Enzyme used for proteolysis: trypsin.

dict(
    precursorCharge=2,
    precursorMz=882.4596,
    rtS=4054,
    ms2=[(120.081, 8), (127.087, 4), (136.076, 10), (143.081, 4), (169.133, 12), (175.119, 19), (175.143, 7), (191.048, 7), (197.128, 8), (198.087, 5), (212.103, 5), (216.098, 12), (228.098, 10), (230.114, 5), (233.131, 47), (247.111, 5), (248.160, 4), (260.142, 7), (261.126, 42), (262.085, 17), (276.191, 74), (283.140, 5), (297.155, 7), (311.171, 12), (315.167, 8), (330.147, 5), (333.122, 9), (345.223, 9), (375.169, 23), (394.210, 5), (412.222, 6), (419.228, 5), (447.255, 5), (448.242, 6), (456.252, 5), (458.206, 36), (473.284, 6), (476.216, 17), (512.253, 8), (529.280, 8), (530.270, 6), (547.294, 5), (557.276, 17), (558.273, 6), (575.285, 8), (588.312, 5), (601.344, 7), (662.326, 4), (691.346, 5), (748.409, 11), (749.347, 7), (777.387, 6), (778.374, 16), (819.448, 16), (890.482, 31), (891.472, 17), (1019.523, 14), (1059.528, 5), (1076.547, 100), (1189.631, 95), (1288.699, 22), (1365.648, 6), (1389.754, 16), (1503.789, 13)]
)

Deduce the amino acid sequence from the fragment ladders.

Taking the precursor at m/z 882.4596 with its charge of 2+, we get a neutral mass of 1762.905 Da.

y ions, from the C-terminus, starting at water plus a proton (19.018):
y1 175.119: +156.101 = R
y3 345.223: +170.104 = a mass that would fit A + V, or G + L/I
y4 473.284: +128.061 = Q
y5 601.344: +128.060 = Q
y6 748.409: +147.065 = F
y7 819.448: +71.039 = A
y8 890.482: +71.034 = A
y9 1019.523: +129.041 = E
y10 1076.547: +57.024 = G
y11 1189.631: +113.084 = L/I
y12 1288.699: +99.068 = V
y13 1389.754: +101.055 = T
y14 1503.789: +114.035 = N
From: last y ion; to: whole peptide (MH+); difference: 260.12 = a mass that would fit L/I + M(+15.99), or P + Y

b ions: N-terminus first, starting mass one proton (1.007):
b2 261.126: +260.119 = a mass that would fit L/I + M(+15.99), or P + Y
b3 375.169: +114.043 = N
b4 476.216: +101.047 = T
b5 575.285: +99.069 = V

That gives <gap 260.119>NTVLGEAAFQQ<gap 170.104>R; these steps do not settle the rest. Each L may be isoleucine.

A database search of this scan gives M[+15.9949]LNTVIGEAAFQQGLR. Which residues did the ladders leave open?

The gap of 260.119 is M[+15.9949]L, calculated 260.119.
The gap of 170.104 is GL, calculated 170.106.
Its calculated mass is 1762.904 Da, and the precursor gives 1762.905.

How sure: high, 99%
Marked peaks: [(120.081, "imm. F"), (143.081, "AA internal"), (175.119, "y1+"), (197.128, "b2-CH4SO+"), (198.087, "NT-H2O internal"), (216.098, "NT internal"), (233.131, "a2+"), (261.126, "b2+"), (297.155, "NTV-H2O internal"), (311.171, "b3-CH4SO+"), (315.167, "NTV internal"), (345.223, "y3+"), (375.169, "b3+"), (456.252, "y4-NH3+"), (458.206, "b4-H2O+"), (473.284, "y4+"), (476.216, "b4+"), (547.294, "a5+"), (557.276, "b5-H2O+"), (575.285, "b5+"), (601.344, "y5+"), (748.409, "y6+"), (819.448, "y7+"), (890.482, "y8+"), (1019.523, "y9+"), (1059.528, "y10-NH3+"), (1076.547, "y10+"), (1189.631, "y11+"), (1288.699, "y12+"), (1389.754, "y13+"), (1503.789, "y14+")]